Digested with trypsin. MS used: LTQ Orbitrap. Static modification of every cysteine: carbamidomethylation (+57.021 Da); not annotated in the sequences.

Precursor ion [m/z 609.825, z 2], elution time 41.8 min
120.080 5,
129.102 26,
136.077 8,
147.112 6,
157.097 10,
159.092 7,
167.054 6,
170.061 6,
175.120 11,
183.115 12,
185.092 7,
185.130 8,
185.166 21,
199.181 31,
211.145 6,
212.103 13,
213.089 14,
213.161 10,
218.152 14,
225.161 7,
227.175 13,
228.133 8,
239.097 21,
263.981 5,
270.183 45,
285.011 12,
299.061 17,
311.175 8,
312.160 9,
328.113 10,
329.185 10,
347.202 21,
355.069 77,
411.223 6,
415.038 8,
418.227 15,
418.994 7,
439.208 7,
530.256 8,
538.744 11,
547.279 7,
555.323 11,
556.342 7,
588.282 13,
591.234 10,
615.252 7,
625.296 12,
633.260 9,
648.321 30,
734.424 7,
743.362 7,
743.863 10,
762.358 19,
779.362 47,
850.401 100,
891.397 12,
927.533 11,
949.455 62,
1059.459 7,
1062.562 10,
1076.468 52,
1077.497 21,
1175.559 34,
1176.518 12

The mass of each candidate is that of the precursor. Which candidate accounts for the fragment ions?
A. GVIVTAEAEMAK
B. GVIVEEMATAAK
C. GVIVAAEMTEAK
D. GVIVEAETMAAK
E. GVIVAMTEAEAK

Answer: E

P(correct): 0.99
Peak annotations: a2 = 129.102, y1 = 147.112, b2 = 157.097, y2 = 218.152, b3 = 270.183, y3-18 = 329.185, y4 = 418.227, y5 = 547.279, y6 = 648.321, y7 = 779.362, y8 = 850.401, y9 = 949.455, y10 = 1062.562